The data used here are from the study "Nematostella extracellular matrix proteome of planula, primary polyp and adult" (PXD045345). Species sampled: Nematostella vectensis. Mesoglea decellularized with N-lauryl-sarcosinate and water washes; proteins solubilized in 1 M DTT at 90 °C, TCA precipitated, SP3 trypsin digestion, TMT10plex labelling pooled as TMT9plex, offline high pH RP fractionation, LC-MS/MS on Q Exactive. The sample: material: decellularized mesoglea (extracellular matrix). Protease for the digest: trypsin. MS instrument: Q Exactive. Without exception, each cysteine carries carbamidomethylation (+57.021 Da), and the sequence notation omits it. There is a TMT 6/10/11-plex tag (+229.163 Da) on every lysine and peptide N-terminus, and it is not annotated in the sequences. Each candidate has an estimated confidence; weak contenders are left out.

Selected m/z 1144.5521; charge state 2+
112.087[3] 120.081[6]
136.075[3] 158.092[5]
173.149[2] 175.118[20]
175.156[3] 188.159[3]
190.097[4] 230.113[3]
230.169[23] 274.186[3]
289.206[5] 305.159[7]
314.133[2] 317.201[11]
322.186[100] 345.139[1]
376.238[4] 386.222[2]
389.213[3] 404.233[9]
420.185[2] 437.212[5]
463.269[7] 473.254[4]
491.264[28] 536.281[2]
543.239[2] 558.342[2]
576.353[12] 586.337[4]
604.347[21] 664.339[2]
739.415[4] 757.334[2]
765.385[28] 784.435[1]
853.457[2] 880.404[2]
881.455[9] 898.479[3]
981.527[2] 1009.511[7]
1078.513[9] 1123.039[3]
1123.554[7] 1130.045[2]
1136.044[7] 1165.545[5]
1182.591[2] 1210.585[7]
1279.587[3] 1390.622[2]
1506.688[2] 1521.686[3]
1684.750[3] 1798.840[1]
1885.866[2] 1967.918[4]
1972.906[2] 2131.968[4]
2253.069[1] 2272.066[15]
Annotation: y1 +R 175.118 | y2 +F 322.186 | y3 +D 437.212 | y4 +V 536.281 | y5 +Q 664.339 | y6 +T 765.385 | y7 +D 880.404 | y9 +PT 1078.513 | y10 +S 1165.545 | y11 +N 1279.587 | y13 +NQ 1521.686 | y14 +Y 1684.750 | b1 +S 317.201 | b2 +S 404.233 | b3 +S 491.264 | b4 +I 604.347 | b6 +YN 881.455 | b7 +Q 1009.511 | b8 +N 1123.554 | b9 +S 1210.585 | y1-NH3 158.092 | y2-NH3 305.159 | y3-NH3 420.185 | y12-NH3 1390.622 | b2-H2O 386.222 | b3-H2O 473.254 | b4-H2O 586.337 | b12-NH3 1506.688 | a1 289.206 | a2 376.238 | a3 463.269 | a4 576.353 | a6 853.457 | a9 1182.591 | precursor-NH3^2+ 1136.044 | internal TQ 230.113 | internal PTD 314.133 | internal DTQ 345.139 | internal PTDTQ 543.239 | R-NH3 immonium 112.087 | F immonium 120.081 | Y immonium 136.075 | tag ion 230.169
Best hit: SSSIYNQNSPTDTQVDFR
P(correct): 99%
Mods: only the fixed ones; Formula: C94[13C]4H151N26[15N]O36; Monoisotopic mass: 2287.0920 Da; Explained intensity: 86%; Bonds covered: 16 of 17; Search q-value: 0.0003; From protein: Amine oxidase (NEMVEDRAFT_v1g243223, A7S6L3); Location: 673-690; Organism: Nematostella vectensis; Neutral mass: 2287.090 Da; Order not fixed by the main ion series: P10-T11